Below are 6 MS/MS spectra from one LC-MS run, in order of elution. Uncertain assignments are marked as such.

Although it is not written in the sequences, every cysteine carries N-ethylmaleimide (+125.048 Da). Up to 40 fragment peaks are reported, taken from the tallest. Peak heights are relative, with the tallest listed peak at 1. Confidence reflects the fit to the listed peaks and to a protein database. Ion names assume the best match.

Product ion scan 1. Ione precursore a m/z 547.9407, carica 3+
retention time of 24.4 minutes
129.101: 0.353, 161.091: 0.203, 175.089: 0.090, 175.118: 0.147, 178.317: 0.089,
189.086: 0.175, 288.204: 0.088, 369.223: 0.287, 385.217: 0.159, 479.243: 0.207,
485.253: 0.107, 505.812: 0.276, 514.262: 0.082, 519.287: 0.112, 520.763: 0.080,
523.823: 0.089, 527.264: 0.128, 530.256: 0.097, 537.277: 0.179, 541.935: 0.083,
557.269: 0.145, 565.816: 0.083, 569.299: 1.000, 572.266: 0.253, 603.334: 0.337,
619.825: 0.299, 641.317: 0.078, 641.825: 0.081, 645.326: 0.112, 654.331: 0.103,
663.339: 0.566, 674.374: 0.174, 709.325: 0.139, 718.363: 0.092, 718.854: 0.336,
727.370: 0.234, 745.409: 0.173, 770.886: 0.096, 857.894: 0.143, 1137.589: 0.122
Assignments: 175.12: y1 | 369.22: y3 | 603.33: y5 | 674.37: y6 | 745.41: y7 | 485.25: y9(2+) | 1137.59: y11 | 569.30: y11(2+) | 619.83: y12(2+) | 663.34: y13(2+) | 727.37: y14(2+) | 770.89: y15(2+) | 189.09: b2 | 654.33: y13-H2O(2+) | 718.36: y14-H2O(2+) | 718.85: y14-NH3(2+) | 161.09: a2 | 541.94: prec-H2O(3+)
Best hit: TSQSTPASHAAPHPPR - 99%
Observed mass: 1640.800 Da; Order not fixed by the main ion series: P6-A7, S8-H9, P12-H13

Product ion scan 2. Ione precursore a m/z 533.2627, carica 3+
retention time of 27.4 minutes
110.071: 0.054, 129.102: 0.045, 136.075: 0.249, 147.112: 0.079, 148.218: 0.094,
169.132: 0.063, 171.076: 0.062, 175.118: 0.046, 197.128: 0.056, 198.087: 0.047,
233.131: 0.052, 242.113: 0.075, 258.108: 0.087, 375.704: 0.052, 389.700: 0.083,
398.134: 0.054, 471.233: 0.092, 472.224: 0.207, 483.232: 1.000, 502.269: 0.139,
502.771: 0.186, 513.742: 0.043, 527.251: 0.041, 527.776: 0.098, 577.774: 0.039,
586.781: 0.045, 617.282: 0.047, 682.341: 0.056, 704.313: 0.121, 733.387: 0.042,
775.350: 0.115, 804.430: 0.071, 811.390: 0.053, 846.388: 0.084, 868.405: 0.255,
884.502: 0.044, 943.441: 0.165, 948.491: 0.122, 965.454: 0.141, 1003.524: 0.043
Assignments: 175.12: y1 | 617.28: y5 | 704.31: y6 | 775.35: y7 | 846.39: y8 | 943.44: y9 | 472.22: y9(2+) | 513.74: y10(2+) | 577.77: y12(2+) | 171.08: b2-H2O | 242.11: b3-H2O | 110.07: immonium H
Best hit: TSAIAAGT(-h2o)PAASSSHMR - 55%; else T(-h2o)SAIAAGTPAASSSHMR - 20%; else TS(-h2o)AIAAGTPAASSSHMR - 10%
Observed mass: 1596.766 Da

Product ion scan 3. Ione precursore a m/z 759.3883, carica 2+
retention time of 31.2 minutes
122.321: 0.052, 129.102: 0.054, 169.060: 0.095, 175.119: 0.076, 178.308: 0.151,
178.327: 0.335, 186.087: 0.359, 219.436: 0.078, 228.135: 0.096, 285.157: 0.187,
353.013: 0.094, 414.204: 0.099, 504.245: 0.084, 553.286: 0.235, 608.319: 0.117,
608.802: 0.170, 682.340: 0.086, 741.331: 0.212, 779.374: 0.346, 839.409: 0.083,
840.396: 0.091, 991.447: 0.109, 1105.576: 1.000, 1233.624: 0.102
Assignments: 175.12: y1 | 779.37: y6 | 1105.58: y9 | 553.29: y9(2+) | 1233.62: y10 | 186.09: b2 | 285.16: b3 | 608.32: y10-H2O(2+) | 608.80: y10-NH3(2+) | 169.06: b2-NH3 | 228.14: internal QV
Best hit: GQVQPTKPENYTR - 90%
Observed mass: 1516.762 Da; Order not fixed by the main ion series: G1-Q2, P5-K7, P8-T12

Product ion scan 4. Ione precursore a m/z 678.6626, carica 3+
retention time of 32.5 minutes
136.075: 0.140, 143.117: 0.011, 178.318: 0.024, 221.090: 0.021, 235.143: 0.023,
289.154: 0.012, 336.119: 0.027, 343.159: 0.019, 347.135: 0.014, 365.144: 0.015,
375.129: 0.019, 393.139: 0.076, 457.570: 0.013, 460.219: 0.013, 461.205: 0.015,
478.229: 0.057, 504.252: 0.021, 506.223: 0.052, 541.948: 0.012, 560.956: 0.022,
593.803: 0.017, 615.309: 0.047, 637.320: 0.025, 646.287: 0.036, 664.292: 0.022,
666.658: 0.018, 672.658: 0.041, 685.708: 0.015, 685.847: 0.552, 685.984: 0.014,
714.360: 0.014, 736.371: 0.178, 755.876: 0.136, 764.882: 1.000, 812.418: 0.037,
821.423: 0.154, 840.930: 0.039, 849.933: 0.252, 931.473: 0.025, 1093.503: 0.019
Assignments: 593.80: y13(2+) | 637.32: y14(2+) | 685.85: y15(2+) | 736.37: y16(2+) | 764.88: y17(2+) | 821.42: y18(2+) | 849.93: y19(2+) | 931.47: y20(2+) | 336.12: b3 | 393.14: b4 | 506.22: b5 | 664.29: b7 | 714.36: y7-NH3 | 755.88: y17-H2O(2+) | 812.42: y18-H2O(2+) | 840.93: y19-H2O(2+) | 375.13: b4-H2O | 646.29: b7-H2O | 365.14: a4 | 478.23: a5 | 672.66: prec-H2O(3+) | 221.09: internal YG | 343.16: internal GTPS | 136.08: immonium Y
Best hit: GDYGLGTPSQAAAGGGAGQSRR - 90%
Observed mass: 2032.966 Da; Order not fixed by the main ion series: G1-D2, Q10-R22

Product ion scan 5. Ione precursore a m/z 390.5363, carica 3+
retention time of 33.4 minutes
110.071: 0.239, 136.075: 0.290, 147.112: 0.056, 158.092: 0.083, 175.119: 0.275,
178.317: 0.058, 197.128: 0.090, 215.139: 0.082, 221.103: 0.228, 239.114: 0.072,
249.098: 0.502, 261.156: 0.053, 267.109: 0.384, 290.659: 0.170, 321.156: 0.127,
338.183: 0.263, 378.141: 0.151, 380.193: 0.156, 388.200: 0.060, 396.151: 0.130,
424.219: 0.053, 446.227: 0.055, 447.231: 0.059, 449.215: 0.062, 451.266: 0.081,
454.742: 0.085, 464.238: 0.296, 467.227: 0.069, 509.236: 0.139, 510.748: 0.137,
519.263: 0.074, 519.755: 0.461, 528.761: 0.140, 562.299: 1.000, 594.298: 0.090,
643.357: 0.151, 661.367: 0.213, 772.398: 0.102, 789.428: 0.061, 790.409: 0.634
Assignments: 175.12: y1 | 338.18: y2 | 451.27: y3 | 562.30: y4 | 661.37: y5 | 790.41: y6 | 464.24: y7(2+) | 528.76: y8(2+) | 380.19: b3 | 509.24: b4 | 158.09: y1-NH3 | 321.16: y2-NH3 | 772.40: y6-H2O | 519.76: y8-H2O(2+) | 215.14: a2 | 239.11: internal EH-CO | 249.10: internal EH-H2O | 267.11: internal EH | 378.14: internal EHE-H2O | 396.15: internal EHE | 110.07: immonium H | 136.08: immonium Y
Best hit: LEHEVQ(-nh3)LYR - 75%
Observed mass: 1168.587 Da

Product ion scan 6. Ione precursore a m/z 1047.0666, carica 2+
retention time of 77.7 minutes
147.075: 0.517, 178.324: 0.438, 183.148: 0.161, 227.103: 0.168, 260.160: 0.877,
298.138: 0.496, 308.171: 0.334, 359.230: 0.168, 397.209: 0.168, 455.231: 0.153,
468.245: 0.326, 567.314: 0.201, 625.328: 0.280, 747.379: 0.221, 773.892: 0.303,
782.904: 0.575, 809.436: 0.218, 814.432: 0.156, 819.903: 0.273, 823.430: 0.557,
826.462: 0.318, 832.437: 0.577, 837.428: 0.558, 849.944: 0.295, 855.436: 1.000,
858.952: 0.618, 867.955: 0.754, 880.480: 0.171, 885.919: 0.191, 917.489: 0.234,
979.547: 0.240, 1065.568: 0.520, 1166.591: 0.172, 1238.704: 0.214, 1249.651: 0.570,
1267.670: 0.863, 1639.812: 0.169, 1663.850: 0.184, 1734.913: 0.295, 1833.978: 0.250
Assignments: 147.08: y1 | 260.16: y2 | 359.23: y3 | 826.46: y8 | 1238.70: y12 | 308.17: b3 | 855.44: b8 | 1065.57: b10 | 1267.67: b12 | 747.38: b14(2+) | 782.90: b15(2+) | 1663.85: b16 | 832.44: b16(2+) | 1734.91: b17 | 867.96: b17(2+) | 1833.98: b18 | 917.49: b18(2+) | 809.44: y8-NH3 | 837.43: b8-H2O | 1249.65: b12-H2O | 625.33: b12-H2O(2+) | 773.89: b15-H2O(2+) | 823.43: b16-H2O(2+) | 858.95: b17-H2O(2+) | 227.10: internal PE | 298.14: internal PEA | 397.21: internal PEAV | 468.25: internal PEAVA | 567.31: internal PEAVAV
Best hit: VAHPTYSVPITTPEAVAVLQ - 99%
Observed mass: 2092.119 Da; Order not fixed by the main ion series: V1-H3, P4-V8, P9-I10, P13-E14

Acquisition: The study's record names Yarrowia lipolytica and Rhodotorula toruloides. Sample conditions: strain: IFO0880; material: cells; method: label-free data-dependent acquisition, Orbitrap Fusion Lumos. The peptides result from digestion with trypsin. Fragmentation by HCD.